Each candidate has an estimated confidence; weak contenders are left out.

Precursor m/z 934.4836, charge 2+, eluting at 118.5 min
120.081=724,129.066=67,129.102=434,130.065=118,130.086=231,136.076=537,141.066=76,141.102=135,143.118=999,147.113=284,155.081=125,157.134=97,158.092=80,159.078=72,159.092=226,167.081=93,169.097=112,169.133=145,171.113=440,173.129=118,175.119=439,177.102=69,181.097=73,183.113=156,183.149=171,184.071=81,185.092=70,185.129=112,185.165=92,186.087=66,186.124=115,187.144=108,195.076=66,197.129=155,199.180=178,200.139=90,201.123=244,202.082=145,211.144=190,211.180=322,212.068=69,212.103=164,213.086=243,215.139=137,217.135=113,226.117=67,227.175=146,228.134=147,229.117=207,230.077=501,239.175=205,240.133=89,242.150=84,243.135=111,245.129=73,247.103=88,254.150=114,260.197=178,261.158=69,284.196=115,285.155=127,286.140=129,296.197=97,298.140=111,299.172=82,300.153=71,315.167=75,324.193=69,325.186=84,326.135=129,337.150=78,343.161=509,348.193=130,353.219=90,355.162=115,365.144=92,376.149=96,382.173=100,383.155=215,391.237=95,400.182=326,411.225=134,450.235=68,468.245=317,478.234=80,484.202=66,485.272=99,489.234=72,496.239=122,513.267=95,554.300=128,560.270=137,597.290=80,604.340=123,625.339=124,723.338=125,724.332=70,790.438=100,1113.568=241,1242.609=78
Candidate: GINDLLEPDYLAYMLK [0.99]
Precursor mass error: +4.8 ppm; Backbone bonds with an ion: 11 of 15; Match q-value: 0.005; Neutral mass: 1866.953 Da; Peptide ends: one end was not made by the enzyme
What each peak is: 147.113 y1+; 260.197 y2+; 391.237 y3+; 554.300 y4+; 625.339 y5+; 1113.568 y9+; 1242.609 y10+; 171.113 b2+; 285.155 b3+; 400.182 b4+; 513.267 b5+; 129.102 y1-H2O+; 130.086 y1-NH3+; 382.173 b4-H2O+; 383.155 b4-NH3+; 496.239 b5-NH3+; 143.118 a2+; 485.272 a5+; 343.161 internal IND; 348.193 internal YLA; 376.149 internal PDY; 489.234 internal PDYL; 560.270 internal PDYLA; 723.338 internal PDYLAY; 136.076 immonium Y

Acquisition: Long-term metaproteomics, resolved with metagenomes, was combined with ex situ kinetic tests to study the ecophysiology of a nitrous oxide (N2O)-emitting wastewater treatment plant community across seasons. The aim was to find the environmental and operational triggers of nitrification imbalance that lead to N2O emissions. Runs are activated sludge biomass samples collected over time. Conditions of this sample: organism: wastewater treatment plant microbial community; extract: total protein, tryptic peptides. Digestion: trypsin. Precursors were fragmented using HCD; instrument: Q Exactive Plus.